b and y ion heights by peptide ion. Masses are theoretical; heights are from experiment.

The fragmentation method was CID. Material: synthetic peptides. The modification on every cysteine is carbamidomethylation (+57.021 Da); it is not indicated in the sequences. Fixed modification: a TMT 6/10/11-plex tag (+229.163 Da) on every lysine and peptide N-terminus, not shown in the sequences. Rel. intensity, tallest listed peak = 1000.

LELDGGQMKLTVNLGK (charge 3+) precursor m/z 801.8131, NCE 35
852.516; 1000 <y12(2+)> | 700.408; 560 <b4> |
715.908; 350 <b9(2+)> | 929.529; 270 <b13(2+)> |
660.424; 240 <y4> | 772.450; 240 <b10(2+)> |
1031.093; 210 <y15(2+)> | 860.540; 200 <y6> |
966.571; 190 <y14(2+)> | 822.973; 180 <b11(2+)> |
986.071; 170 <b14(2+)> | 472.297; 160 <b2> |
910.029; 160 <y13(2+)> | 433.297; 150 <y2> |
759.493; 150 <y5> | 872.508; 150 <b12(2+)> |
814.451; 130 <b6> | 973.624; 130 <y7> |
731.465; 100 <y9(2+)> | 546.381; 90 <y3> |
1014.582; 80 <b15(2+)> | 343.254; 70 <b1> |
824.005; 70 <y11(2+)> | 376.276; 60 <y1> |
585.381; 50 <b3> | 665.945; 50 <y8(2+)> |
942.509; 50 <b7> | 757.429; 40 <b5> |
1073.550; 40 <b8> | 1330.882; 10 <y8>

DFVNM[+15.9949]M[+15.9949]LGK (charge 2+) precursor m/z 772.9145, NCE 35
1200.632; 1000 <y8> | 345.197; 790 <b1> |
433.297; 710 <y2> | 591.334; 630 <b3> |
705.377; 490 <b4> | 376.276; 410 <y1> |
954.495; 400 <y6> | 840.452; 320 <y5> |
492.266; 300 <b2> | 546.381; 280 <y3> |
1169.553; 280 <b8> | 1112.532; 250 <b7> |
1053.563; 200 <y7> | 999.448; 170 <b6> |
693.417; 150 <y4> | 852.412; 130 <b5> |
420.730; 120 <y5(2+)>

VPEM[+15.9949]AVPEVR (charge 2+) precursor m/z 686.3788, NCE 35
1043.519; 1000 <y9> | 329.239; 710 <b1> |
274.187; 500 <y2> | 1098.570; 450 <b8> |
872.475; 200 <b6> | 500.283; 130 <y4> |
555.334; 120 <b3> | 522.263; 110 <y9(2+)> |
817.424; 80 <y7> | 1197.639; 50 <b9> |
670.388; 40 <y6> | 773.406; 30 <b5> |
300.179; 20 <y5(2+)> | 599.351; 20 <y5> |
702.369; 10 <b4>

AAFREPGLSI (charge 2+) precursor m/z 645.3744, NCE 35
579.827; 1000 <b9(2+)> | 536.311; 860 <b8(2+)> |
402.732; 570 <b5(2+)> | 389.239; 440 <y4> |
989.541; 440 <y9> | 486.292; 390 <y5> |
804.457; 390 <b5> | 479.769; 310 <b7(2+)> |
301.207; 260 <b1> | 372.244; 250 <b2> |
519.313; 240 <b3> | 918.504; 220 <y8> |
675.414; 170 <b4> | 1071.615; 160 <b8> |
771.436; 110 <y7> | 219.134; 90 <y2> |
615.335; 80 <y6> | 451.258; 70 <b6(2+)> |
958.531; 60 <b7> | 1158.647; 30 <b9> |
332.218; 10 <y3> | 901.509; 10 <b6>

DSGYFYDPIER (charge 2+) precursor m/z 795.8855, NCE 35
1077.473; 1000 <b7> | 514.298; 980 <y4> |
652.314; 40 <b4> | 1246.574; 40 <y10> |
962.446; 30 <b6> | 1416.652; 30 <b10> |
345.197; 20 <b1> | 939.457; 20 <y7> |
432.229; 10 <b2> | 489.251; 10 <b3> |
799.382; 10 <b5> | 1159.542; 10 <y9>

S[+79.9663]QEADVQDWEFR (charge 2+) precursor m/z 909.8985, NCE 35
637.309; 1000 <y4> | 979.463; 770 <y7> |
840.334; 570 <b5> | 1182.488; 540 <b8> |
1165.527; 300 <y9> | 322.187; 200 <y2> |
752.336; 200 <y5> | 880.395; 200 <y6> |
654.270; 170 <b3> | 725.307; 170 <b4> |
1094.490; 150 <y8> | 1422.628; 130 <y11> |
939.402; 120 <b6> | 1067.461; 120 <b7> |
1497.610; 100 <b10> | 1294.570; 90 <y10> |
397.169; 50 <b1> | 451.230; 50 <y3> |
647.789; 40 <y10(2+)> | 1644.678; 40 <b11> |
525.227; 30 <b2> | 711.818; 30 <y11(2+)> |
1368.567; 30 <b9> | 490.235; 20 <y7(2+)>

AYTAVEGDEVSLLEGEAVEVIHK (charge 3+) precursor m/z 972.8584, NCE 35
735.424; 1000 <b5> | 513.335; 860 <y2> |
854.530; 860 <y5> | 626.419; 700 <y3> |
1264.626; 670 <b10> | 864.466; 610 <b6> |
953.598; 600 <y6> | 725.487; 570 <y4> |
1210.699; 570 <y9> | 376.276; 480 <y1> |
1024.635; 460 <y7> | 1165.557; 410 <b9> |
1339.742; 370 <y10> | 1271.150; 350 <b22(2+)> |
636.355; 340 <b4> | 1036.515; 330 <b8> |
726.917; 260 <y11(2+)> | 1464.742; 230 <b12> |
512.821; 210 <y7(2+)> | 941.030; 210 <y15(2+)> |
1351.658; 200 <b11> | 1452.826; 200 <y11> |
1577.826; 190 <b13> | 921.488; 160 <b7> |
565.318; 140 <b3> | 1706.869; 140 <b14> |
826.975; 130 <y13(2+)> | 1153.678; 130 <y8> |
605.853; 120 <y9(2+)> | 464.271; 110 <b2> |
1027.054; 90 <y17(2+)> | 1308.684; 90 <y22(2+)> |
783.459; 80 <y12(2+)> | 1176.628; 80 <y20(2+)> |
477.303; 70 <y6(2+)> | 876.509; 70 <y14(2+)> |
1091.576; 70 <y18(2+)> | 1227.152; 60 <y21(2+)> |
1652.942; 60 <y13> | 670.375; 50 <y10(2+)> |
1892.933; 50 <b16> | 427.768; 40 <y5(2+)> |
1141.110; 40 <y19(2+)> | 301.207; 30 <b1> |
363.247; 30 <y4(2+)> | 998.544; 30 <y16(2+)> |
1565.910; 30 <y12> | 1763.890; 30 <b15> |
1963.970; 30 <b17> | 313.713; 20 <y3(2+)> |
577.343; 20 <y8(2+)>

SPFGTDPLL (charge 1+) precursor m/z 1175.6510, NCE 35
834.419; 1000 <b6> | 859.456; 130 <y8> |
1044.556; 100 <b8> | 719.393; 40 <b5> |
561.323; 20 <b3> | 618.345; 20 <b4> |
762.403; 10 <y7> | 931.472; 10 <b7>

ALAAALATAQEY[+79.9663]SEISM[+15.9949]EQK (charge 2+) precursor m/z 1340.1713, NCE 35
740.487; 1000 <b6> | 811.524; 940 <b7> |
627.403; 920 <b5> | 556.366; 560 <b4> |
912.572; 550 <b8> | 1812.898; 520 <b15> |
1240.710; 490 <b11> | 867.444; 470 <y5> |
1868.819; 420 <y13> | 485.328; 410 <b3> |
1111.667; 400 <b10> | 1767.771; 360 <y12> |
1439.633; 350 <y9> | 1939.856; 330 <y14> |
1196.603; 310 <y8> | 1483.740; 260 <b12> |
980.528; 210 <y6> | 1699.814; 210 <b14> |
414.291; 150 <b2> | 504.334; 150 <y2> |
633.377; 140 <y3> | 1109.571; 120 <y7> |
983.609; 110 <b9> | 1568.675; 110 <y10> |
1570.772; 100 <b13> | 780.412; 90 <y4> |
1133.529; 90 <y18(2+)> | 1098.011; 60 <y17(2+)> |
1190.071; 50 <y19(2+)> | 376.276; 40 <y1> |
884.389; 40 <y12(2+)> | 1899.930; 30 <b16> |
784.841; 20 <y10(2+)> | 1026.974; 20 <y15(2+)> |
1062.492; 20 <y16(2+)> | 1696.734; 20 <y11> |
848.871; 10 <y11(2+)> | 970.432; 10 <y14(2+)>

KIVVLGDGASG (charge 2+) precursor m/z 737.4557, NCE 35
592.394; 1000 <b7(2+)> | 656.424; 500 <b9(2+)> |
620.905; 250 <b8(2+)> | 506.370; 200 <b5(2+)> |
700.512; 180 <b2> | 898.649; 170 <b4> |
699.940; 160 <b10(2+)> | 1011.733; 140 <b5> |
799.581; 120 <b3> | 534.881; 100 <b6(2+)> |
1068.755; 80 <b6> | 587.428; 70 <b1> |
463.178; 40 <y6> | 576.262; 40 <y7> |
406.157; 20 <y5> | 675.331; 20 <y8>

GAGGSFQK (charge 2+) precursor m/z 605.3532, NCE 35
376.276; 1000 <y1> | 852.478; 980 <y6> |
834.431; 700 <b7> | 504.334; 380 <y2> |
472.272; 340 <b4> | 559.304; 340 <b5> |
923.515; 310 <y7> | 358.229; 270 <b2> |
651.403; 250 <y3> | 706.372; 230 <b6> |
287.192; 200 <b1> | 415.250; 190 <b3> |
795.456; 170 <y5> | 738.435; 140 <y4> |
462.261; 70 <y7(2+)> | 398.232; 40 <y5(2+)> |
369.721; 20 <y4(2+)>

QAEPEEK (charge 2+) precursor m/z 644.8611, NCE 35
731.414; 1000 <y4> | 558.308; 710 <b3> |
931.493; 340 <y6> | 358.229; 260 <b1> |
376.276; 200 <y1> | 429.266; 190 <b2> |
860.456; 130 <y5> | 784.404; 120 <b5> |
505.318; 110 <y2> | 913.446; 110 <b6> |
634.361; 40 <y3> | 430.732; 30 <y5(2+)> |
655.361; 20 <b4>